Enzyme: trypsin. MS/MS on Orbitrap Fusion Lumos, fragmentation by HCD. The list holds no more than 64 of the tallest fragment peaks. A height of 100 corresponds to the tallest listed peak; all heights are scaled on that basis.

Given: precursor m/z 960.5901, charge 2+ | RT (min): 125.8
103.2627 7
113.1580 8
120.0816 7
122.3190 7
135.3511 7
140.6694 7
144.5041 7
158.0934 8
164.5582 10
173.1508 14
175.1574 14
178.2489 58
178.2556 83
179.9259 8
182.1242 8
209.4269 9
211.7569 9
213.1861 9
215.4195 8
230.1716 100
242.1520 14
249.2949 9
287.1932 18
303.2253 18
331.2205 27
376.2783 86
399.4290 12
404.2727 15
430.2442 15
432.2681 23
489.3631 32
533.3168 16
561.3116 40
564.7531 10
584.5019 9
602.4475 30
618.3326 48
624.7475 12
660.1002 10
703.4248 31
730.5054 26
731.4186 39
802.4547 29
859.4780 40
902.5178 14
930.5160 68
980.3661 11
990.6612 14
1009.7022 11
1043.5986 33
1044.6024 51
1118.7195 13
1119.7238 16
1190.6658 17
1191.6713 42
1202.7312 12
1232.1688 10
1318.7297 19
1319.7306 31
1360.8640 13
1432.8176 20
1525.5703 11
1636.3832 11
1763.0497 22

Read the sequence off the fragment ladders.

A precursor at m/z 960.5901 with charge 2+ means a neutral mass of 1919.166 Da.

y ions in order from the C-terminus, measured from water plus a proton (19.018):
y1 376.2783: +357.2605 = K(+229.16)
y2 489.3631: +113.0848 = L/I
y3 602.4475: +113.0844 = L/I
y4 730.5054: +128.0579 = Q
y6 990.6612: +260.1558 = a gap (could be F + L/I, in either order)
y? 1118.7195: +128.0583 = a gap (could be Q, or A + G, in either order)
Mass difference, last y ion to MH+: 801.45 = an unread stretch

b ladder from the N-terminus, baseline proton = 1.007:
b1 331.2205: +330.2132 = T with the terminal +229.16
b2 432.2681: +101.0476 = T
b3 561.3116: +129.0435 = E
b4 618.3326: +57.0210 = G
b5 731.4186: +113.0860 = L/I
b6 802.4547: +71.0361 = A
b7 859.4780: +57.0233 = G
b8 930.5160: +71.0380 = A
b9 1043.5986: +113.0826 = L/I
b10 1190.6658: +147.0672 = F
b11 1318.7297: +128.0639 = Q
The whole peptide (MH+ - H2O) lies 583.43 above the last b ion, matching an unread stretch

This spectrum was matched to [TMT6plex]-TTEGLAGALFQLIK[TMT6plex], which has a computed mass of 1919.150 Da. Telling L from I takes more than these masses.

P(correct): 0.99
Peak labels:
- Imm-F, 120.0816
- tag ion, 230.1716
- internal QL, 242.1520
- a1+, 303.2253
- b1+, 331.2205
- y1+, 376.2783
- a2+, 404.2727
- b2+, 432.2681
- y2+, 489.3631
- a3+, 533.3168
- b3+, 561.3116
- y3+, 602.4475
- b4+, 618.3326
- a5+, 703.4248
- y4+, 730.5054
- b5+, 731.4186
- b6+, 802.4547
- b7+, 859.4780
- a8+, 902.5178
- b8+, 930.5160
- y6+, 990.6612
- b9+, 1043.5986
- y8+, 1118.7195
- y8+ iso1, 1119.7238
- b10+, 1190.6658
- b11+, 1318.7297